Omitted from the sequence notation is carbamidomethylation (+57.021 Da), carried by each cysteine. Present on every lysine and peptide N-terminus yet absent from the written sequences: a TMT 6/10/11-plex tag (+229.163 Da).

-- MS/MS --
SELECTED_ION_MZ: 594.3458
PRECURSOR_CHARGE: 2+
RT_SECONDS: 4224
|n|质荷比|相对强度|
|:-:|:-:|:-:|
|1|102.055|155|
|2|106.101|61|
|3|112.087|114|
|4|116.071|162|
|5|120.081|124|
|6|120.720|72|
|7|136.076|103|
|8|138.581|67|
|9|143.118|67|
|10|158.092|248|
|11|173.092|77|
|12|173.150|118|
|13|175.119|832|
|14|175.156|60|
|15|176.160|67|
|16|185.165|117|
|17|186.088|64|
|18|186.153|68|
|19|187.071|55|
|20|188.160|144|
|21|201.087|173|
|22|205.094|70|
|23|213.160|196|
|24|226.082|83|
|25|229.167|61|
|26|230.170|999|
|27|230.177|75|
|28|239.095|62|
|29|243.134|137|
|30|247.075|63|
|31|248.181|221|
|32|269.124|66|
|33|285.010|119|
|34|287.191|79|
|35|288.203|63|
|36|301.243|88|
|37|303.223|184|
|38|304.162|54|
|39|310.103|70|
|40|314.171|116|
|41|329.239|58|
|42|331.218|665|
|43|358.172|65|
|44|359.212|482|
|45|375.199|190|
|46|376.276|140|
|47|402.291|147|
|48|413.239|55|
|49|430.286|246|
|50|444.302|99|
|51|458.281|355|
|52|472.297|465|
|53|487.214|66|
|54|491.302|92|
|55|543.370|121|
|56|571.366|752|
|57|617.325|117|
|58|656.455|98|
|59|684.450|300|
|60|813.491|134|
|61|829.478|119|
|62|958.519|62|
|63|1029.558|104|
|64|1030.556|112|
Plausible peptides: {"ELVIEAER": "99%"}
Mods: only the fixed ones
Molecular formula: C49[13C]4H91N12[15N]O17
Share of listed intensity explained: 64%
Bond coverage: 7 of 7
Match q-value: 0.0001
Protein match: Eukaryotic translation initiation factor 5 (eIF5, Q9VXK6)
Location: 285-292
Protein's organism: Drosophila melanogaster
Order taken from the database: none
Peak identities:
- 102.055: immonium E
- 112.087: immonium R-NH3
- 158.092: y1-NH3
- 173.092: internal EA-CO
- 175.119: y1
- 185.165: internal LV-CO
- 201.087: internal EA
- 213.160: internal LV
- 230.170: whole tag
- 243.134: internal IE
- 304.162: y2
- 314.171: internal IEA
- 331.218: a1
- 358.172: y3-NH3
- 359.212: b1
- 375.199: y3
- 413.239: internal VIEA
- 444.302: a2
- 472.297: b2
- 487.214: y4-NH3
- 543.370: a3
- 571.366: b3
- 617.325: y5
- 656.455: a4
- 684.450: b4
- 813.491: b5
- 829.478: y7

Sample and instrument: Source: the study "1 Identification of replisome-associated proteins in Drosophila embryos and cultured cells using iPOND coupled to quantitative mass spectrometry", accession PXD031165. Sample from Drosophila melanogaster. iPOND (isolation of proteins on nascent DNA) coupled to TMT quantitative proteomics was used to identify replication fork-associated proteins in post-MZT Drosophila embryos and cultured S2 cells. EdU pulse-labelled samples were compared with thymidine chase controls across biological replicates multiplexed in one TMT experiment per system. Sample details: material: whole embryos; time: 3-5 h after egg laying (post-MZT); extract: iPOND streptavidin pull-down of EdU-labelled nascent chromatin; multiplexed conditions: EdU pulse and thymidine chase replicates. Digestion of the proteins employed trypsin. These are HCD spectra.